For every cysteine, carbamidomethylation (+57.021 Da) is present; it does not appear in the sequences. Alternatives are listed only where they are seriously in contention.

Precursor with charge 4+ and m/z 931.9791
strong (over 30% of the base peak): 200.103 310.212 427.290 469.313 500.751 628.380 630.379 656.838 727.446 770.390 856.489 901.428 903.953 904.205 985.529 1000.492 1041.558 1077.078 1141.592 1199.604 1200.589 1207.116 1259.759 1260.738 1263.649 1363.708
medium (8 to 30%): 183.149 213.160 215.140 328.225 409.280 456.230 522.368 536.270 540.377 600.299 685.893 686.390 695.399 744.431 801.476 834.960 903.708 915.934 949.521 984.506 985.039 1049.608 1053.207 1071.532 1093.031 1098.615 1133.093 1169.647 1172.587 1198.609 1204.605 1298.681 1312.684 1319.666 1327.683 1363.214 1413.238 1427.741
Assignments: 628.380 y5; 727.446 y6 +V; 856.489 y7 +E; 985.529 y8 +E; 1098.615 y9 +L; 1169.647 y10 +A; 1298.681 y11 +E; 1427.741 y12 +E; 834.960 y14²⁺ +KI; 1041.558 y18²⁺; 1077.078 y19²⁺ +A; 1141.592 y20²⁺ +E; 1207.116 y21²⁺ +M; 1263.649 y22²⁺ +L; 1327.683 y23²⁺ +Q; 1363.214 y24²⁺ +A; 1204.605 y33³⁺; 903.708 y33⁴⁺; 456.230 b5; 770.390 b8 +ISN; 901.428 b9 +M; 1000.492 b10 +V; 1071.532 b11 +A; 1199.604 b12 +Q; 1312.684 b13 +L; 1093.031 b21²⁺; 1133.093 y20-NH3²⁺; 1198.609 y21-NH3²⁺; 183.149 a2; 200.103 internal AQ; 903.953 y33⁴⁺ M+1; 904.205 y33⁴⁺ M+2; 1363.708 y24²⁺ M+1
Peptide call: IPGGMISNMVAQLMEANALDKIEEALEEVPRVEK - 0.99
Modifications: none
Theoretical neutral mass: 3723.8886 Da
Mass error: -0.3 ppm
Share of listed intensity explained: 61%
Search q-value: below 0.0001
Organism: Aquifex aeolicus
Observed mass: 3723.887 Da
Order not fixed by the main ion series: P2-M5, I6-N8, N17-D20, P30-K34

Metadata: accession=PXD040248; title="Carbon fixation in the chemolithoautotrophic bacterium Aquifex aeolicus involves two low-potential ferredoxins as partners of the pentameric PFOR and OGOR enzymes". Source organism: Aquifex aeolicus. Experimental condition: strain: VF5; material: cells; medium: SME mineral medium with H2/CO2 and thiosulfate; time: late exponential phase; extract: soluble fraction. The digestion used trypsin. Fragmentation by HCD; spectra measured on Q Exactive.